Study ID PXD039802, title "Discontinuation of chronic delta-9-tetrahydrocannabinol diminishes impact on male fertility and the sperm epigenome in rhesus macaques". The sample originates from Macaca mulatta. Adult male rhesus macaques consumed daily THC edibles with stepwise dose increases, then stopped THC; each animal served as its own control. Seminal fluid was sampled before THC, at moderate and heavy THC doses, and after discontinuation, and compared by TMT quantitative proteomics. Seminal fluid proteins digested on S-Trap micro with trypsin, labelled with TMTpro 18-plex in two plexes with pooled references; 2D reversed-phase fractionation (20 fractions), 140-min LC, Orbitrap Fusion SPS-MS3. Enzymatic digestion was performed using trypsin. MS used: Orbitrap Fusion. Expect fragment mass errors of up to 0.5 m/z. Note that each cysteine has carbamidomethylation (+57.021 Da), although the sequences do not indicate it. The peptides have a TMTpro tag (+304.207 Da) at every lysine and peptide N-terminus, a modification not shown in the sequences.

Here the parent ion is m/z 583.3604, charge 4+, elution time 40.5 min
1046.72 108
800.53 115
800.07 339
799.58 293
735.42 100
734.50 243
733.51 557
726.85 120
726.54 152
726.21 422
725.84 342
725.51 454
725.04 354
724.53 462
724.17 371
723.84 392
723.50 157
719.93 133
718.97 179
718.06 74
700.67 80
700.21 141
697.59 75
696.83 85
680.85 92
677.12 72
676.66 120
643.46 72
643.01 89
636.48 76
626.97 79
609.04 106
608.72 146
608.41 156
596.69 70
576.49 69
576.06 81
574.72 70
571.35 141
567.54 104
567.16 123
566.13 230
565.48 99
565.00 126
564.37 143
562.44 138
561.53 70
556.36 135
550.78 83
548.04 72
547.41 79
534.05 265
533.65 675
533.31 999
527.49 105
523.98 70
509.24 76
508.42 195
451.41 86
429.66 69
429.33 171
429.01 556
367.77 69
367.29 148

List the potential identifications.
KKDSPEPQGK (confidence 95%)

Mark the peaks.
533.31  b6^3+
733.51  y4
726.21  b5-H2O^2+
799.58  b6^2+
734.50  y4 13C
508.42  y2
367.29  y4^2+
1046.72  y7
643.01  b3^2+
451.41  y1
636.48  y3
509.24  y2 13C
523.98  y7^2+

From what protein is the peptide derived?
Calmin (CLMN, A0A1D5QQ41), residues 680 to 689 (not unique: other genes encoding it, 1).

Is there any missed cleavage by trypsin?
The missed-cleavage count is 2, with no cut after K1 and K2.